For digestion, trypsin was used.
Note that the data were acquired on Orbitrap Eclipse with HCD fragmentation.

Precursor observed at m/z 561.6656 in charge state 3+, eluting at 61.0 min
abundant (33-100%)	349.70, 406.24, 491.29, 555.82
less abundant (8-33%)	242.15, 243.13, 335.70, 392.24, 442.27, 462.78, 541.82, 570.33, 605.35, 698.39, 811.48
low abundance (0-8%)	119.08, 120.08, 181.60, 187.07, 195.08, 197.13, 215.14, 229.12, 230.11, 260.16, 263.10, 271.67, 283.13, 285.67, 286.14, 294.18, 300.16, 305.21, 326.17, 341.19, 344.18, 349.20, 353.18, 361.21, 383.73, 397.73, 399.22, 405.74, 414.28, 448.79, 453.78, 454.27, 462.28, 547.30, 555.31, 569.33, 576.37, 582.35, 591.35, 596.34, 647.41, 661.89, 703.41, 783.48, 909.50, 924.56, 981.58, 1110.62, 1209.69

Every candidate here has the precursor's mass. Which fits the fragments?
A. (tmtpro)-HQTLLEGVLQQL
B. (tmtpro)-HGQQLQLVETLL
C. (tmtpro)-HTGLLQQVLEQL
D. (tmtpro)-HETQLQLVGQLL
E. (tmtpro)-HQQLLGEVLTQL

Answer: E

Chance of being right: 0.99
Annotation:
555.82,b7^2+
406.24,b4^2+
349.70,b3^2+
491.29,b6^2+
462.78,b5^2+
605.35,b8^2+
242.15,y2-H2O
243.13,y2-NH3
442.27,b1
698.39,b3
811.48,b4
570.33,b2
1110.62,b7
197.13,internal LT-H2O
230.11,internal TQ
285.67,b2^2+
924.56,b5
260.16,y2
300.16,internal LGE
547.30,b7-NH3^2+
596.34,b8-H2O^2+
414.28,a1
1209.69,b8
344.18,y3-NH3
397.73,b4-NH3^2+
399.22,internal LGEV
341.19,b3-NH3^2+
453.78,b5-H2O^2+
286.14,internal GEV
454.27,b5-NH3^2+
981.58,b6
783.48,a4
187.07,internal GE
229.12,internal EV
305.21,intact tag
703.41,b10-H2O^2+
361.21,y3
215.14,internal LT
661.89,b9^2+